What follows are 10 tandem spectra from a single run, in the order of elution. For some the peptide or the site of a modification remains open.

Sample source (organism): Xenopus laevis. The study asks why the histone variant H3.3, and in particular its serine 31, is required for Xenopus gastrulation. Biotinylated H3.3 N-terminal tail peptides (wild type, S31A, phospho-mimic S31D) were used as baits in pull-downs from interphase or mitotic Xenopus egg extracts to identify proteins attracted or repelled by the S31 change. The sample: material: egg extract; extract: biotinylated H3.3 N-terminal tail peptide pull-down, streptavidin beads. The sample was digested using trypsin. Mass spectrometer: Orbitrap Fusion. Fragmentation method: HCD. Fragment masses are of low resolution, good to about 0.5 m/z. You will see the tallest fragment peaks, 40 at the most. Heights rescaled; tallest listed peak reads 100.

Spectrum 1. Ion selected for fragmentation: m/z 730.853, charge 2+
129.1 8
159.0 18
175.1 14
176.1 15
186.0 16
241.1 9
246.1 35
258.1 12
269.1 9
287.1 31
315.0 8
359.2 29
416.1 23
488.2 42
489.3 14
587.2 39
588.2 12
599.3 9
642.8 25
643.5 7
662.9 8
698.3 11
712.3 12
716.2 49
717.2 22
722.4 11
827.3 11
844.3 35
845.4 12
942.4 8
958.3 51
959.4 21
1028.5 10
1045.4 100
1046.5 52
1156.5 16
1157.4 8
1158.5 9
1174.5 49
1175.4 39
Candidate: TGQESNQEVEIAR
How sure: 0.99
Explained intensity: 85%
Source protein: cAMP-dependent protein kinase type II-alpha regulatory subunit (XELAEV_18025923mg, A0A974D396)
Fragment annotation:
1045.4 → y9
1046.5 → y9 isotope
958.3 → y8
1174.5 → y10
716.2 → y6
488.2 → y4
1175.4 → y10 isotope
587.2 → y5
246.1 → y2
844.3 → y7
287.1 → b3
359.2 → y3
642.8 → y11-H2O++
416.1 → b4
717.2 → y6 isotope
959.4 → y8 isotope
159.0 → b2
1156.5 → y10-H2O
175.1 → y1
489.3 → y4 isotope
845.4 → y7 isotope
588.2 → y5 isotope
827.3 → y7-NH3
698.3 → y6-H2O
1028.5 → y9-NH3
269.1 → b3-H2O

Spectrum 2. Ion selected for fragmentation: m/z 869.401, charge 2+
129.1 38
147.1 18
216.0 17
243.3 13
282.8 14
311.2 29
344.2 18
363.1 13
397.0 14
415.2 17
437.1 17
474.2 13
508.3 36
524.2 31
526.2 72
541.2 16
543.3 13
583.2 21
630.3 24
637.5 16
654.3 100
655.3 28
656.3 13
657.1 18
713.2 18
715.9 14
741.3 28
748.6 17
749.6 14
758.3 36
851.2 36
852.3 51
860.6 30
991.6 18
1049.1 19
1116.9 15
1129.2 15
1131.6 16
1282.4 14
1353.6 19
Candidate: LESVNRDVSMDESEK
How sure: 0.90
Explained intensity: 25%
Fragment annotation:
526.2 → b5-NH3
129.1 → y1-H2O
860.6 → precursor-H2O++
147.1 → y1
748.6 → y13++
1131.6 → b10
543.3 → b5
474.2 → y4-H2O
363.1 → y3
243.3 → b2

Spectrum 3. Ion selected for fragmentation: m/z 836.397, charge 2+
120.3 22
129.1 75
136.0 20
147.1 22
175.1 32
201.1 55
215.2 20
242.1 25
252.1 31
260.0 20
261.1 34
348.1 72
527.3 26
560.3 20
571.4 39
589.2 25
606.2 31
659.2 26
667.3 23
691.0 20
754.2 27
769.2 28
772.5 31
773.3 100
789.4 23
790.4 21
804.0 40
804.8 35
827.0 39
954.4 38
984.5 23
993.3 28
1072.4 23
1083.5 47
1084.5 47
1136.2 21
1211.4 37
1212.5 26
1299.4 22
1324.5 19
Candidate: EAFLKEAESYENNK
How sure: 0.99
Explained intensity: 50%
Source protein: Gamma-soluble NSF attachment protein (napg.L, Q2VPG7)
Fragment annotation:
129.1 → y1-H2O
348.1 → b3
201.1 → b2
1083.5 → y9
571.4 → b5-H2O
827.0 → precursor-H2O++
954.4 → y8
1211.4 → y10
261.1 → y2
606.2 → y10++
754.2 → y6
1212.5 → y10 isotope
589.2 → b5
667.3 → y5
789.4 → b7
147.1 → y1
136.0 → Y immonium
1324.5 → y11

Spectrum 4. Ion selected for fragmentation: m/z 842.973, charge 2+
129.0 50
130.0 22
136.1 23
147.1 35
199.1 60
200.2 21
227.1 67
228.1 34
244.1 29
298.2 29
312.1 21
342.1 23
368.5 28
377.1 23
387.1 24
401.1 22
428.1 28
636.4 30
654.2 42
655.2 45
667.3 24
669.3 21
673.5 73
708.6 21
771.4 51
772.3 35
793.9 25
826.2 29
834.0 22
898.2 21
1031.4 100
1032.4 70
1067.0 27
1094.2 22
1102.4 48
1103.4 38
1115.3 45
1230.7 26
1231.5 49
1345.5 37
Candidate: ILIDKAPEEISVTEK
How sure: 0.99
Explained intensity: 52%
Source protein: protein PRRC2C isoform X1 (prrc2c.L, A0A8J0UXG1)
Fragment annotation:
1031.4 → y9
673.5 → y12++
1032.4 → y9 isotope
227.1 → b2
199.1 → a2
129.0 → y1-H2O
1102.4 → y10
654.2 → b6
1103.4 → y10 isotope
1345.5 → y12
147.1 → y1
636.4 → b6-H2O
1230.7 → y11
377.1 → y3
834.0 → precursor-H2O++
312.1 → a3

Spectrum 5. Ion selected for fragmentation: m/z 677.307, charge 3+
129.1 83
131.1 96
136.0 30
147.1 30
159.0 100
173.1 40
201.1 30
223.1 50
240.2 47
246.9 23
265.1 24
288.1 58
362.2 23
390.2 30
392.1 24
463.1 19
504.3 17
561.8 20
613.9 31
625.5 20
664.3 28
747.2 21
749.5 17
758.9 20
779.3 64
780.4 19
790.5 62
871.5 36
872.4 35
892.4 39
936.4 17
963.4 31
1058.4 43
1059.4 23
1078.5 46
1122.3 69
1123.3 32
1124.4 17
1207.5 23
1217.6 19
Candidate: SAEYSIEKPM[+15.9949]EIMDQDK
How sure: 0.75
Also possible: SAEYSIEKPMEIM[+15.9949]DQDK 0.25
The fragments leave the site open.
Fragment annotation (first sequence):
159.0 → b2
131.1 → a2
129.1 → y1-H2O
790.5 → y13++
288.1 → b3
390.2 → y3
136.0 → Y immonium
147.1 → y1
747.2 → y12++
561.8 → y9++
504.3 → y8-H2O++
749.5 → y6
936.4 → y15++

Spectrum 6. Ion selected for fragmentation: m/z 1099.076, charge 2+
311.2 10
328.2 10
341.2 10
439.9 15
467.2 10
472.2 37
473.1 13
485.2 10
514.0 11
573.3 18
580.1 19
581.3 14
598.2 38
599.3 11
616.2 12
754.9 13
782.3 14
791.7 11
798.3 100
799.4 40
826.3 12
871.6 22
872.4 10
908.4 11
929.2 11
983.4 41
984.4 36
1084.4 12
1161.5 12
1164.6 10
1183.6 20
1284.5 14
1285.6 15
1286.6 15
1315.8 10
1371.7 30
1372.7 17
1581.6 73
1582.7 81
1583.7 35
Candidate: AGSLEGTPLSTSIGQPGATPVTR
How sure: 0.90
Explained intensity: 66%
Source protein: Tuberin (tsc2.L, A0A8J1LV85)
Fragment annotation:
798.3 → y8
1582.7 → y16 isotope
1581.6 → y16
983.4 → y10
799.4 → y8 isotope
598.2 → b7-H2O
472.2 → y4
1371.7 → y14
1183.6 → y12
573.3 → y5
1372.7 → y14 isotope
1284.5 → y13
782.3 → y16-H2O++
473.1 → y4 isotope
616.2 → b7
826.3 → b9
791.7 → y16++
908.4 → y9-H2O
599.3 → b7-H2O isotope

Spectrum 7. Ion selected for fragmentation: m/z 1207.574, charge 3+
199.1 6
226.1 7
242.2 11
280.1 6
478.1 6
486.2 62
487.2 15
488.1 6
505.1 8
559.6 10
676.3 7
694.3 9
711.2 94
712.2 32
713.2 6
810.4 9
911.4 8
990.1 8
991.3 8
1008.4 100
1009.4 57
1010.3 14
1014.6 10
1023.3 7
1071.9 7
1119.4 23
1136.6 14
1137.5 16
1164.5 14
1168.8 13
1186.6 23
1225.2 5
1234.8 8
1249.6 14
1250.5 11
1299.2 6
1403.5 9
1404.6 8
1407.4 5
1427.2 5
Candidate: TSAYESIDQHGTLYDNFTDNVLQPTVPQPNQK
How sure: 0.90
Explained intensity: 76%
Fragment annotation:
1008.4 → y9
711.2 → y6
486.2 → y4
1009.4 → y9 isotope
712.2 → y6 isotope
1186.6 → b21++
1119.4 → y10-NH3
1137.5 → b20++
487.2 → y4 isotope
1249.6 → y11
1136.6 → y10
1250.5 → y11 isotope
242.2 → b3-H2O
694.3 → y6-NH3
810.4 → y7
1403.5 → b13
505.1 → y9++
1404.6 → b13 isotope
911.4 → y8

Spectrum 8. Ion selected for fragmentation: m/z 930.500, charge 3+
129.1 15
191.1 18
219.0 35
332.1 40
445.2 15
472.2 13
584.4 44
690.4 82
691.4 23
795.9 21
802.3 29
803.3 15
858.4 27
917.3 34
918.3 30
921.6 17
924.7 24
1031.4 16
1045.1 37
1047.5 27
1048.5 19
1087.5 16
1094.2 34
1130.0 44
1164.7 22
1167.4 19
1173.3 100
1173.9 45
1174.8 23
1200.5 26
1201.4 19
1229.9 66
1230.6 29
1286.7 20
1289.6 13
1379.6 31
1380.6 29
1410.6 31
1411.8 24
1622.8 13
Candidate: SMLLSAVGGREVPIPDHIDIYHLTR
How sure: 0.90
Explained intensity: 65%
Fragment annotation:
1173.3 → y21++
690.4 → y11++
1229.9 → y22++
1130.0 → y20++
584.4 → y9++
332.1 → b3
219.0 → b2
1094.2 → y19++
917.3 → y7
1410.6 → b14
1379.6 → y11
802.3 → y6
1380.6 → y11 isotope
1200.5 → b12
924.7 → precursor-H2O+++
1411.8 → b14 isotope
795.9 → y13++
1167.4 → y9
1201.4 → b12 isotope
445.2 → b4
803.3 → y6 isotope
1622.8 → b16

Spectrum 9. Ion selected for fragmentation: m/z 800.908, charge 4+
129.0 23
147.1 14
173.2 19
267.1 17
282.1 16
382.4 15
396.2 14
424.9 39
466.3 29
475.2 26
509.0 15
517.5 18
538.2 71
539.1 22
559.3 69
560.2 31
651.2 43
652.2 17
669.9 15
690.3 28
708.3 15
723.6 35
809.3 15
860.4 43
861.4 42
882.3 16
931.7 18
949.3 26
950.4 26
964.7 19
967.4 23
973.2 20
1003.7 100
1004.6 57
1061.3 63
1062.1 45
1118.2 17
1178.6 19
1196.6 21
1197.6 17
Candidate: HESAILGTGTIDPFDEAKESEIGLMPTTIK
How sure: 0.99
Explained intensity: 54%
Fragment annotation:
1003.7 → y18++
538.2 → b5
559.3 → y5
1061.3 → y19++
860.4 → y8
651.2 → b6
560.2 → y5 isotope
690.3 → y6
949.3 → b10-H2O
967.4 → b10
129.0 → y1-H2O
539.1 → b5 isotope
1196.6 → y22++
652.2 → b6 isotope
267.1 → b2
809.3 → b8
708.3 → b7
147.1 → y1

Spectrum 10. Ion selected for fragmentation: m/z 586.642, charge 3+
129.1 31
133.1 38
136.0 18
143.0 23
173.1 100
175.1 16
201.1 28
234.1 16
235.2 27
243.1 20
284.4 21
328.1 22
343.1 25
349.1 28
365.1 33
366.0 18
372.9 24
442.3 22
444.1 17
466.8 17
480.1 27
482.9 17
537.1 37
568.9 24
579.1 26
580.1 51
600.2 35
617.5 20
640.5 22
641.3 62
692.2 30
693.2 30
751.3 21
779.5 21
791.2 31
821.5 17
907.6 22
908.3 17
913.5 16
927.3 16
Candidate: SIGIDNPAAQVLVDMSK
How sure: 0.99
Explained intensity: 41%
Source protein: T-complex protein 1 subunit beta (cct2.S, Q8AVB7)
Fragment annotation:
173.1 → a2
580.1 → y11++
600.2 → b6
365.1 → y3
129.1 → y1-H2O
791.2 → y7
692.2 → y6
201.1 → b2
480.1 → y4
579.1 → y5
779.5 → y15++
751.3 → y14++ or b8-NH3
234.1 → y2